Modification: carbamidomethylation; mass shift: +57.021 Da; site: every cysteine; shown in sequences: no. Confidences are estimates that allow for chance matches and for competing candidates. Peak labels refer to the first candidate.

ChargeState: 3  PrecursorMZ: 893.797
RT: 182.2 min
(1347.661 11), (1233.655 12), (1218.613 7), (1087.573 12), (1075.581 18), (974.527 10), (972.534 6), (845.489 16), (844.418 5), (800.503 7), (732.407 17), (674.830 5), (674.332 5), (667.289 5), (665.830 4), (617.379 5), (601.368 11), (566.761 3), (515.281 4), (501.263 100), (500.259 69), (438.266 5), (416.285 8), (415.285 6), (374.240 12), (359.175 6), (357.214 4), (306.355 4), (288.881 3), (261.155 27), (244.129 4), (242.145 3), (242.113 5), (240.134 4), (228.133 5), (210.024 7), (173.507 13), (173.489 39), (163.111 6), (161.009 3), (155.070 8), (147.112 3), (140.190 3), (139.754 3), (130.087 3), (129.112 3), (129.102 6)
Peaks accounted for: y1 +K at 147.112, y2 +N at 261.155, y3 +L at 374.240, y5 +NI at 601.368, y6 +M at 732.407, y7 +L at 845.489, y8 +E at 974.527, y9 +T at 1075.581, y11 +SA at 1233.655, b7 at 800.503, b10 +GDD at 1087.573, b11 +M at 1218.613, b12 +E at 1347.661, b12++ at 674.332, y1-H2O at 129.102, y1-NH3 at 130.087, y2-NH3 at 244.129, y3-NH3 at 357.214, b16-H2O++ at 844.418, LMN internal at 359.175, b12++ isotope at 674.830
Possible peptides:
1. KLFVQLAGDDMEVSATELMNILNK - very high
PTMs: none
Calculated mass: 2678.3659 Da
Explained intensity: 38%
Cleavages seen: 13 of 23
Source protein: Calpain small subunit 1 (Capns1, O88456)
Position in protein: 103-126
Organism: Mus musculus
Measured neutral mass: 2678.369 Da
Residues whose order the peaks leave open: K1-A7, G8-D10, S14-A15, N20-I21

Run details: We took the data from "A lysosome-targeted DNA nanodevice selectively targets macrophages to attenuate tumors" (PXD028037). Sample species: Mus musculus. The study asks why tumor-associated macrophages cross-present antigens poorly, linking this to hyperactive lysosomal cysteine protease activity, and tests a lysosome-targeted DNA nanodevice (E64-DNA) that inhibits these proteases in mouse tumor models. Proteomics compared whole-cell lysates of M1 and M2 bone marrow-derived macrophages and sorted M1-like and M2-like tumor-associated macrophages. The sample was digested using trypsin. MS instrument: Orbitrap Fusion Lumos | fragmentation: HCD.